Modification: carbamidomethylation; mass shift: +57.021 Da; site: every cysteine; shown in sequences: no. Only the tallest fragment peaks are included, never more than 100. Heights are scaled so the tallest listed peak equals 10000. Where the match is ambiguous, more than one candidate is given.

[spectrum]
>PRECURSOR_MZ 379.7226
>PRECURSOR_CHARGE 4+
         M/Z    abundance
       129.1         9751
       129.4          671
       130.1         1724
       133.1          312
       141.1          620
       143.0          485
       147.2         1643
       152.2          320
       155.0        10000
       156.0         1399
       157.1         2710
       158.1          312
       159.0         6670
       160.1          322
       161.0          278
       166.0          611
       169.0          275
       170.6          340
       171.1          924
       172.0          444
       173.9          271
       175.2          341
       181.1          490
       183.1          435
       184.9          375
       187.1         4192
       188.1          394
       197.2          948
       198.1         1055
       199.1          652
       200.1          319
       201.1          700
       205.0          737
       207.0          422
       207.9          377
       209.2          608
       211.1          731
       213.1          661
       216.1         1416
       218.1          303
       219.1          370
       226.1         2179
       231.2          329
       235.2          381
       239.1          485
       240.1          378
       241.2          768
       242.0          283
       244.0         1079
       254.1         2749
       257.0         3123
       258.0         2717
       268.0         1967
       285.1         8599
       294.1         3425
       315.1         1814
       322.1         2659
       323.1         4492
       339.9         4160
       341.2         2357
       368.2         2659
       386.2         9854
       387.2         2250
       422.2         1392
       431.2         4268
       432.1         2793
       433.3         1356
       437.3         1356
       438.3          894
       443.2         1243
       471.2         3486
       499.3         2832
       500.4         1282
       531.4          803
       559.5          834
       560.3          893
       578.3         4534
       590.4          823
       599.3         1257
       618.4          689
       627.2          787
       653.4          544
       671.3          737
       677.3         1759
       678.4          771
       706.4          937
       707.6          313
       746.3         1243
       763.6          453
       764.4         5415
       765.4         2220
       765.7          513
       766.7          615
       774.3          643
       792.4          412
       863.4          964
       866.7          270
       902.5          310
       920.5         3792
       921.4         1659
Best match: KSVALPGVSVFHFK
P(correct): 0.99
Modifications: none; Chemical formula: C73H114N18O17; Monoisotopic mass: 1514.8609 Da; Intensity explained: 40%; Backbone bonds with an ion: 12 of 13
Peak identities:
mz,ion
386.2,b4
129.1,y1-H2O
764.4,y6
578.3,y4
431.2,y3
339.9,y9+++
920.5,y8
294.1,y2
499.3,b5
387.2,b4 13C
765.4,y6 13C
315.1,b3
677.3,y5
921.4,y8 13C
147.2,y1
216.1,b2
500.4,b5 13C
746.3,y6-H2O
198.1,b2-H2O
863.4,y7
560.3,y4-H2O
678.4,y5 13C
653.4,b7

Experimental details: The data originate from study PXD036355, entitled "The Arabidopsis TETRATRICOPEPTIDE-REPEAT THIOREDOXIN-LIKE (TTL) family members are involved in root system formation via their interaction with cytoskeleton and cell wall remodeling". Sample species: Arabidopsis thaliana. Sample conditions: material: seedlings (2-week-old); extract: anti-GFP immunoprecipitate. The proteins underwent trypsin digestion. Acquisition instrument: Orbitrap Fusion. Fragment m/z values are accurate only to about 0.5.